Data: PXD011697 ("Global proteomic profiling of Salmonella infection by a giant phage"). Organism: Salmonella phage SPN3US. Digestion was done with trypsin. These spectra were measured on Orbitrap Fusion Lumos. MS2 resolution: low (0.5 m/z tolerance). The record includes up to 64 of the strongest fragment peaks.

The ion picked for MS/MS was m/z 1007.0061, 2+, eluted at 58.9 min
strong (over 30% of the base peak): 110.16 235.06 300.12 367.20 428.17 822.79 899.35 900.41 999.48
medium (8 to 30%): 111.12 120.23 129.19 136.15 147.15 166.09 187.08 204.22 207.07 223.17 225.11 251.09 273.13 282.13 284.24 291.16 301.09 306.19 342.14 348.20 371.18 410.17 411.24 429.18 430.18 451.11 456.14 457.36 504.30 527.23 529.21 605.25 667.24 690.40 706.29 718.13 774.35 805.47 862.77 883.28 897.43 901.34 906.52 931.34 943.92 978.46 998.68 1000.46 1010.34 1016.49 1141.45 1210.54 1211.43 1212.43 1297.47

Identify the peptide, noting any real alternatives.
RGIEGASLDVPDEFVHSGK
Chance of being right: 99%

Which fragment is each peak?
y1 +K	147.15
y2 +G	204.22
y3 +S	291.16
y4 +H	428.17
y5 +V	527.23
y17²⁺	900.41
b4	456.14
b9	899.35
b12 +VPD	1210.54
y2-NH3	187.08
y3-H2O	273.13
y4-H2O	410.17
a1 or y1-H2O	129.19
H immonium	110.16
F immonium	120.23

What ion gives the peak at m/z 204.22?
What appears at m/z 204.22 is y2, namely the last 2 residues (GK), charge 1+.

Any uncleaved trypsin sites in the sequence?
1 found, after R1.

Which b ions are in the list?
b4, b9 and b12.

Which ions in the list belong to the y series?
y1, y2, y3, y4, y5 and y17.